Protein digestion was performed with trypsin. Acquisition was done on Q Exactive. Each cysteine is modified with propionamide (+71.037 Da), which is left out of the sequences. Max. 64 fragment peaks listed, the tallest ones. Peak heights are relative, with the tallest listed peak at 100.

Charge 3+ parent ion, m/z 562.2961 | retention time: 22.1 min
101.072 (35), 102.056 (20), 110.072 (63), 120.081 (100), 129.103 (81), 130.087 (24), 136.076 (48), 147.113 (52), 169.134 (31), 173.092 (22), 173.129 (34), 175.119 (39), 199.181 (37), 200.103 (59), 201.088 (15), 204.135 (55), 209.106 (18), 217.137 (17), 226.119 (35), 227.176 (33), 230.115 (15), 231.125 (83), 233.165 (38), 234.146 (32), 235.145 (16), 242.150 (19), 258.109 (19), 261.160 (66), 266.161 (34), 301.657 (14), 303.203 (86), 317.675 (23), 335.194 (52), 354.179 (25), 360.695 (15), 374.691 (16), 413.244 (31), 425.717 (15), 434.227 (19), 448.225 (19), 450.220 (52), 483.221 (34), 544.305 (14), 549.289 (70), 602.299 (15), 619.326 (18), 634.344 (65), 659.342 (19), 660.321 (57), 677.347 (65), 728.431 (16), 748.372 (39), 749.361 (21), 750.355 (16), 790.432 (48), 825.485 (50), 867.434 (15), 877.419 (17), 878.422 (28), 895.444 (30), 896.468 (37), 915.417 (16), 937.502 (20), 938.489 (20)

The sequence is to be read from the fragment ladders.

Since the precursor at m/z 562.2961 has charge 3+, its neutral mass is 1683.866 Da.

From a start of water plus a proton (19.018), the y ions read from the C-terminal end:
y1 147.113: +128.095 = K
y2 234.146: +87.033 = S
y3 335.194: +101.048 = T
y4 450.220: +115.026 = D
y5 549.289: +99.069 = V
y6 677.347: +128.058 = Q
y7 790.432: +113.085 = L/I
y8 937.502: +147.070 = F
Remainder from the last y ion to MH+: 747.37 = an unassigned stretch

b series, N-terminal residue first, counted from a proton (1.007):
b2 266.161: +265.154 = a gap that could be H + K
b? 619.326: +353.165 = an unassigned stretch
b? 748.372: +129.046 = E
b? 895.444: +147.072 = F

That gives [265.154][353.165]EFLQVDTSK; these steps do not settle the rest. L = Leu or Ile.

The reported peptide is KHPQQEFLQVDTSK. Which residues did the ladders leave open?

265.154 Da is KH, whose residues add up to 265.154.
353.165 Da is PQQ, whose residues add up to 353.170.
Calculated mass 1683.858 Da; observed 1683.866 Da.

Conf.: 99%
Identified fragments: y1+ = 147.11 | y2+ = 234.15 | y3+ = 335.19 | y4+ = 450.22 | y5+ = 549.29 | y6+ = 677.35 | y7+ = 790.43 | y8+ = 937.50 | b2+ = 266.16 | b5+ = 619.33 | b6+ = 748.37 | b6++ = 374.69 | b7+ = 895.44 | b7++ = 448.23 | y1-H2O+ = 129.10 | y1-NH3+ = 130.09 | y6-H2O+ = 659.34 | y6-NH3+ = 660.32 | b5-NH3++ = 301.66 | b7-NH3+ = 878.42 | internal-PQQ = 354.18 | internal-PQQE = 483.22 | imm(Q) = 101.07 | imm(E) = 102.06 | imm(H) = 110.07 | imm(F) = 120.08